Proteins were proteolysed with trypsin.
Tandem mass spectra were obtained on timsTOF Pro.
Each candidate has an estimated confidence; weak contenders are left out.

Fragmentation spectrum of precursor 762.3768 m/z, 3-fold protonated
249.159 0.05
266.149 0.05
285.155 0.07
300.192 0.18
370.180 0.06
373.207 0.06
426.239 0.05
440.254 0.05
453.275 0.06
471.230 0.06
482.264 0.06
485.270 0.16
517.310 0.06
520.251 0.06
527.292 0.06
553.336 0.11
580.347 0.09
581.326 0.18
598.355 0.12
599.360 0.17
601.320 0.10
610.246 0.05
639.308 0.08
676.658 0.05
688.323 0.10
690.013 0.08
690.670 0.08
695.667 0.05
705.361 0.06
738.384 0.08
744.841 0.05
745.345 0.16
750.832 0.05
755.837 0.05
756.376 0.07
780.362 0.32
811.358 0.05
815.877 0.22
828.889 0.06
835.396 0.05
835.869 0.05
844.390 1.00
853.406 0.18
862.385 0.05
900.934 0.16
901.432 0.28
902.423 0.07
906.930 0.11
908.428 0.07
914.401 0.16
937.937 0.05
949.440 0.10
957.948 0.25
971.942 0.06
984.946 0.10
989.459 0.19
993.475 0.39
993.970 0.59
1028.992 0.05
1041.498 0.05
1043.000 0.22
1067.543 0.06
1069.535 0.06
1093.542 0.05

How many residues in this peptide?
Length: 21 residues.

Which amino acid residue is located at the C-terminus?
Lysine, written K.

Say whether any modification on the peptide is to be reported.
Reportable modification: yes; carbamidomethylation on C11.

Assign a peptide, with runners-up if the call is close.
SLVANLGAANC[Carbamidomethyl]FTIDHLDEPK
Probability: 99%

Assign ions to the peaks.
285.155 (int VAN) | 300.192 (b(3)) | 373.207 (y(3)) | 485.270 (b(5)) | 580.347 (b(6)-H2O) | 581.326 (b(6)-NH3) | 598.355 (b(6)) | 601.320 (y(5)) | 738.384 (y(6)) | 744.841 (y(12)^2+) | 756.376 (precursor-H2O^3+) | 780.362 (y(13)^2+) | 815.877 (y(14)^2+) | 835.396 (y(7)-H2O) | 835.869 (y(15)-NH3^2+) | 844.390 (y(15)^2+) | 853.406 (y(7)) | 900.934 (y(16)^2+) | 901.432 (y(16)^2+ iso1) | 949.440 (y(17)-NH3^2+) | 957.948 (y(17)^2+) | 984.946 (y(18)-NH3^2+) | 993.475 (y(18)^2+) | 993.970 (y(18)^2+ iso1) | 1043.000 (y(19)^2+) | 1067.543 (y(9))

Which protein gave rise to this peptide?
Adenosine kinase (IZO911_LOCUS16387, A0A814EVW0, Adineta steineri), residues 140 to 160; number of other genes with the same peptide: 3.

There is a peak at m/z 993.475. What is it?
The peak at m/z 993.475 is assigned to y(18)^2+, which represents the last 18 residues (ANLGAANCFTIDHLDEPK), charge 2+.

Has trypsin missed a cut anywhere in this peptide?
Count: 0.